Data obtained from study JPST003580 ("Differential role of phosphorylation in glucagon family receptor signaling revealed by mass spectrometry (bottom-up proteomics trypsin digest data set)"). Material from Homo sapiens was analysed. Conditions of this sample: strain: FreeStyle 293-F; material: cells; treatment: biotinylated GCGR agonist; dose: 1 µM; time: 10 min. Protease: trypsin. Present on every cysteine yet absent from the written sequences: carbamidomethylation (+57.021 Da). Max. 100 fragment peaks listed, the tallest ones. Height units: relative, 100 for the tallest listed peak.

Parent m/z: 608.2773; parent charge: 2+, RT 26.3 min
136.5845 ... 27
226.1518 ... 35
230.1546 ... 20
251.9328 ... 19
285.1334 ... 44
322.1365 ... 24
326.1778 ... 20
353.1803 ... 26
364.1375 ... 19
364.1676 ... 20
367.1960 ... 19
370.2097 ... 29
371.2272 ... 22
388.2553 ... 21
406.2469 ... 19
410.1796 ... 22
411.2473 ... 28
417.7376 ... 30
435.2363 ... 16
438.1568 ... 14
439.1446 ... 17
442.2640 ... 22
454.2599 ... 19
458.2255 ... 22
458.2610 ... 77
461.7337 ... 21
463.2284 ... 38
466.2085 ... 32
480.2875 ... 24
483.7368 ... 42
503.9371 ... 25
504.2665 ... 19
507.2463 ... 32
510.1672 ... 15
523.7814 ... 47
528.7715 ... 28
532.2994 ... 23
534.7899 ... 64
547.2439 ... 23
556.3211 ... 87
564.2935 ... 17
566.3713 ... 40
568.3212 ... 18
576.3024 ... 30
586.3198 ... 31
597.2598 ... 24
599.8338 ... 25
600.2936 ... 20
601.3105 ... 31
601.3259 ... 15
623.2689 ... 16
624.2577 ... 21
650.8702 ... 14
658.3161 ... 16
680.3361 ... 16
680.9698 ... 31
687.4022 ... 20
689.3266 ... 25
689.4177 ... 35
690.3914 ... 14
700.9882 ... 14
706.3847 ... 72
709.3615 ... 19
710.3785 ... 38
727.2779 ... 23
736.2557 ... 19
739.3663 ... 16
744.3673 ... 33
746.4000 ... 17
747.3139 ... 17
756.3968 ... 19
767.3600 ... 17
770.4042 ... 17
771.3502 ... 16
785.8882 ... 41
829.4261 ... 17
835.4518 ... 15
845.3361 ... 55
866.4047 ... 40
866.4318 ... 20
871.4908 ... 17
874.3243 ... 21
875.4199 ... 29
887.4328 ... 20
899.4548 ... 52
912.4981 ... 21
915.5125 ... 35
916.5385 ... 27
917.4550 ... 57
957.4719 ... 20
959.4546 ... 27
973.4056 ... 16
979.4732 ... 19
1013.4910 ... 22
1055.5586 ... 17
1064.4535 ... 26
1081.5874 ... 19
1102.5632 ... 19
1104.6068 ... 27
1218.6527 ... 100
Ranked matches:
1. SDFCPEHVPK	probable, 90%
PTMs: only the fixed ones
Share of listed intensity explained: 8%
Cleavages seen: 4 of 9
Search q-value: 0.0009
Source protein: TLC domain-containing protein 1 (TLCD1, Q96CP7)
Observed mass: 1214.540 Da
Ion assignments: 322.14 a(3) | 480.29 y(4) | 507.25 y(8)^2+ | 510.17 b(4) | 706.38 y(6) | 736.26 b(6) | 866.43 y(7) | 1013.49 y(8)